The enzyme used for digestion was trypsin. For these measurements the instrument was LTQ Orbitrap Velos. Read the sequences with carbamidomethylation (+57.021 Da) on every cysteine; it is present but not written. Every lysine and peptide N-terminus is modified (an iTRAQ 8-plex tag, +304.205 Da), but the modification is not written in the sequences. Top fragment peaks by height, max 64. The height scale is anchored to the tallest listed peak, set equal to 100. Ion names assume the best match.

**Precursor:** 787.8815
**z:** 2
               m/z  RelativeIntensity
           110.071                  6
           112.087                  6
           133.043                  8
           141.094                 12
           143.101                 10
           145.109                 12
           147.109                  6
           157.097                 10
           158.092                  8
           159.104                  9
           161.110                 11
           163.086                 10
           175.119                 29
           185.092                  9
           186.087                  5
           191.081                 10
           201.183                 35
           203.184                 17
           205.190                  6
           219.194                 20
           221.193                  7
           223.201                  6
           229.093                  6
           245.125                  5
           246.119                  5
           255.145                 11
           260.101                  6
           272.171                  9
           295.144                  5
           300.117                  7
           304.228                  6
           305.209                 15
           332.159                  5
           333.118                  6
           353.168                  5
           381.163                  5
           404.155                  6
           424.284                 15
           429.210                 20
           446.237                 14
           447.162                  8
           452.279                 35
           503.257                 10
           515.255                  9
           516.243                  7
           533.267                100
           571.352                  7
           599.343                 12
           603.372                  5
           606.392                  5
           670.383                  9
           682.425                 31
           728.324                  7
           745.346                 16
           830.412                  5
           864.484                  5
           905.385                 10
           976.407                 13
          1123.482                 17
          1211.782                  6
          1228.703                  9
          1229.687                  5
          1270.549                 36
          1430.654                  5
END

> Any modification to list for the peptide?
None to report.

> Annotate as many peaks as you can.
- y1, 175.119
- y4, 446.237
- y5, 533.267
- y7, 745.346
- y8, 905.385
- y9, 976.407
- y10, 1123.482
- b1, 452.279
- b2, 599.343
- b3, 670.383
- b4, 830.412
- y1-NH3, 158.092
- y2-NH3, 245.125
- y3-NH3, 332.159
- y4-NH3, 429.210
- y5-H2O, 515.255
- y5-NH3, 516.243
- y7-NH3, 728.324
- a1, 424.284
- a2, 571.352
- int. SP-CO, 157.097
- int. SP, 185.092
- int. PDS, 300.117
- immonium R-NH3, 112.087
- immonium C(cam), 133.043

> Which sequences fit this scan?
1) FFACPDSPSSR - confident

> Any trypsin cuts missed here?
The peptide contains none.

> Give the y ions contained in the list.
y1, y4, y5, y7, y8, y9 and y10.